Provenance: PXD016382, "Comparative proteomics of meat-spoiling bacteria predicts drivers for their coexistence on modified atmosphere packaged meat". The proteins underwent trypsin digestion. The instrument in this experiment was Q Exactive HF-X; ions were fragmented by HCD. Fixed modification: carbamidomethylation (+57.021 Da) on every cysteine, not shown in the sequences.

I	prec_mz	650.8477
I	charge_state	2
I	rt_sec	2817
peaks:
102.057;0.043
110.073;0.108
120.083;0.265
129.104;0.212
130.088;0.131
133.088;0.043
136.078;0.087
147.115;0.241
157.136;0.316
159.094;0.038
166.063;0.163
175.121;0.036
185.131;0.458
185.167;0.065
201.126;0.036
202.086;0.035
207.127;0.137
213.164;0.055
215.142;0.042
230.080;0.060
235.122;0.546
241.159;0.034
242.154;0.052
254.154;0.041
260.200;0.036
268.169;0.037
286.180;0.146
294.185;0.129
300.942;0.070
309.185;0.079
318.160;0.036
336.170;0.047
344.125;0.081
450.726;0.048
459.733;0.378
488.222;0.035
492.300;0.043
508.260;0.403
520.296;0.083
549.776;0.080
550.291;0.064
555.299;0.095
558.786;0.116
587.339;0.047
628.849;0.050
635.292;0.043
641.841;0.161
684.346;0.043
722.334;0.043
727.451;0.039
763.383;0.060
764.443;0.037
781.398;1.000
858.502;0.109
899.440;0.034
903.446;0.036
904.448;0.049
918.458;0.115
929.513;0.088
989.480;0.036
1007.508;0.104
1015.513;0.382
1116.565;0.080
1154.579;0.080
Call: ALTPHPEGGFFK
Match probability: 99%
Calculated monoisotopic mass: 1299.6612 Da | Explained intensity: 79% | Bond coverage: 8 of 11 | Cleavage: one end was not made by the enzyme
Ion assignments:
y1	147.115
y2	294.185
y5	555.299
y6	684.346
y7	781.398
y8	918.458
y8++	459.733
y9	1015.513
y9++	508.260
y10	1116.565
y10++	558.786
b2	185.131
b3	286.180
b5	520.296
b10	1007.508
b11	1154.579
y1-H2O	129.104
y1-NH3	130.088
y7-H2O	763.383
y8-H2O++	450.726
y10-H2O++	549.776
b3-H2O	268.169
a2	157.136
a5	492.300
prec-H2O++	641.841
internal PH-CO	207.127
internal LT	215.142
internal PH	235.122
internal TPH-H2O	318.160
internal TPH	336.170
internal PEGGF	488.222
internal PEGGFF	635.292
E immonium	102.057
H immonium	110.073
F immonium	120.083